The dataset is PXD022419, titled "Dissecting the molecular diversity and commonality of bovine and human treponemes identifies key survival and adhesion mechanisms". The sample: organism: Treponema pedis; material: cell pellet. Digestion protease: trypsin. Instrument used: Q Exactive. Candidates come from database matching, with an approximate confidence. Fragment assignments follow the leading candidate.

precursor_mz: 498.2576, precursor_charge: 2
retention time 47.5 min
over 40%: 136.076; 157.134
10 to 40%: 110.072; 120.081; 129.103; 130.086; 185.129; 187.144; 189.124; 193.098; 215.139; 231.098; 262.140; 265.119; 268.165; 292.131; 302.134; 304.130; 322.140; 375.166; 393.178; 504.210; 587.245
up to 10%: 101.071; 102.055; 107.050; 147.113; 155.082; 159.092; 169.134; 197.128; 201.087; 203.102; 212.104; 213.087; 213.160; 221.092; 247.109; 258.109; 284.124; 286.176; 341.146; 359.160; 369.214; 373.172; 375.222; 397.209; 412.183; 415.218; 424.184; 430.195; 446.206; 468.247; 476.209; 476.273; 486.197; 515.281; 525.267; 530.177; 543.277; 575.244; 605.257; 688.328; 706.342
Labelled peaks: y2 +IG = 189.124, b2 +AI = 185.129, b3 +T = 286.176, b4 +E = 415.218, b6 +AG = 543.277, b7 +Y = 706.342, b3-H2O = 268.165, b4-H2O = 397.209, b5-H2O = 468.247, b6-H2O = 525.267, b7-H2O = 688.328, a2 = 157.134, a6 = 515.281, int. EAG = 258.109, int. TEA-H2O = 284.124, int. AGY = 292.131, int. TEA = 302.134, int. GYT-H2O = 304.130, int. GYT = 322.140, int. AGYT = 393.178, immonium E = 102.055, immonium Y = 136.076
Hits:
- AITEAGYTIG - very strong
Modified residues: none | Calculated monoisotopic mass: 994.4971 Da | Explained intensity: 52% | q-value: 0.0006 | Protein match: P-type Cu(2+) transporter (TPE_0417, S5ZY36) | Order not fixed by the main ion series: A1-I2, A5-G6, I9-G10